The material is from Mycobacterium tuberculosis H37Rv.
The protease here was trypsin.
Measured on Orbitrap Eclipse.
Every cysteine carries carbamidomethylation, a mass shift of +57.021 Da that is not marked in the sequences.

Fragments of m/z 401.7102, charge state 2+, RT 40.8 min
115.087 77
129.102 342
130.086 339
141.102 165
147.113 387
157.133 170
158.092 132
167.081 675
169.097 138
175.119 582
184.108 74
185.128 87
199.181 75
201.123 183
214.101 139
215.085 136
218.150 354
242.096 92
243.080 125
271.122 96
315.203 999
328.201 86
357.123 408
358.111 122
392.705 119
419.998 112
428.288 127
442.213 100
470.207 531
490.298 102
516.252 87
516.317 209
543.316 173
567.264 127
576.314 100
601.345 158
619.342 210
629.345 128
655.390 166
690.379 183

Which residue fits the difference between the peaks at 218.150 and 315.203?
Between the peaks lies a gap of 97.053, matching proline (P), for which the residue mass is 97.053.

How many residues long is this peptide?
The peptide is 7 residues long.

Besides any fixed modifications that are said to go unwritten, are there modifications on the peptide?
None to report.

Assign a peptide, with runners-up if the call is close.
QMDLPAK
P(correct): 99%

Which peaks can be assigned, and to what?
y3 315.20
b4-H2O 470.21
b3-H2O 357.12
y1 147.11
y2 218.15
y1-H2O 129.10
y1-NH3 130.09
y2-NH3 201.12
y5 543.32
int PA-CO 141.10
int PA 169.10
b5-H2O 567.26
y4 428.29
b2-NH3 243.08
b3-NH3 358.11
precursor-H2O 2+ 392.71
b2-H2O 242.10

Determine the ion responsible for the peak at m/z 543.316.
m/z 543.316 represents y5, namely the last 5 residues (DLPAK), charge 1+.